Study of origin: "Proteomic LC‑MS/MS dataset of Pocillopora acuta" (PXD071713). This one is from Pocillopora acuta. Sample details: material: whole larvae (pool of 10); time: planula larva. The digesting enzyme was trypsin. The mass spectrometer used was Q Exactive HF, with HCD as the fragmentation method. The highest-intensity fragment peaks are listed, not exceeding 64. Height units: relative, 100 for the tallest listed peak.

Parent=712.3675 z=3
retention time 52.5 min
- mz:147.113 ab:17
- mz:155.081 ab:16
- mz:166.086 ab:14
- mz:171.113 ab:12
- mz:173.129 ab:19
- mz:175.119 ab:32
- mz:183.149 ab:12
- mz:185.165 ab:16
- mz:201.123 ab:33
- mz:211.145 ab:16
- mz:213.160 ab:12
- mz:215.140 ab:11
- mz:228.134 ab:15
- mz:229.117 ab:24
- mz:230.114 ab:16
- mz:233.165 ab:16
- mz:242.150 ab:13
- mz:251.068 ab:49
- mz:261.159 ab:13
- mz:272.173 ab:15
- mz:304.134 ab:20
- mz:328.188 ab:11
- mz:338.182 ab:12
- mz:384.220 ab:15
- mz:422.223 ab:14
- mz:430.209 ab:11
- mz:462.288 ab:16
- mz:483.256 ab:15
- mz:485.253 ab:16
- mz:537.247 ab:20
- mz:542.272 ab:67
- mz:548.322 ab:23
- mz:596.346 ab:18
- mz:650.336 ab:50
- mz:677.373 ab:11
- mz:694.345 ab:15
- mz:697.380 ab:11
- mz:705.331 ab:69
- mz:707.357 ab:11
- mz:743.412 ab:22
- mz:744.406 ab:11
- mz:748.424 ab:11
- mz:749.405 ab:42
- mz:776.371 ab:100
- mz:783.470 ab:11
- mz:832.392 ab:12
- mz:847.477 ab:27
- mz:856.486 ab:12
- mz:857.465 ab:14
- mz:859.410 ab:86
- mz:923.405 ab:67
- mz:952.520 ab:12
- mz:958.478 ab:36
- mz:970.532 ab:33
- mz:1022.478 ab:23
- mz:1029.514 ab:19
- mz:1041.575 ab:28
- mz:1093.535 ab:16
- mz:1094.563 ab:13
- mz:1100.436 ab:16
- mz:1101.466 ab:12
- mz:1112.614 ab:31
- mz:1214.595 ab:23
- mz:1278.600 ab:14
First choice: DGLGGILAFEADNLVIDSTSK [90%]
Chemical formula: C93H151N23O34; Error: +0.6 ppm; Intensity explained: 10%; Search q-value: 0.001; Observed mass: 2134.081 Da; Stretches of unproven order: D1-A8, F9-L14, S18-S20
Peak labels:
147.113,y1
422.223,y4
537.247,y5
650.336,y6
697.380,b8
749.405,y7
Further peaks fit a co-eluting peptide: GPSGIALFLGGAAVM(ox)AYGFYR (3+, m/z 712.03): b2 155.081, y1 175.119, y2 338.182, b6 483.256, y3 485.253, y4 542.272, y5 705.331, b8 743.412, y6 776.371, b9 856.486, y7 923.405, b11 970.532, y8 1022.478, b12 1041.575, b13 1112.614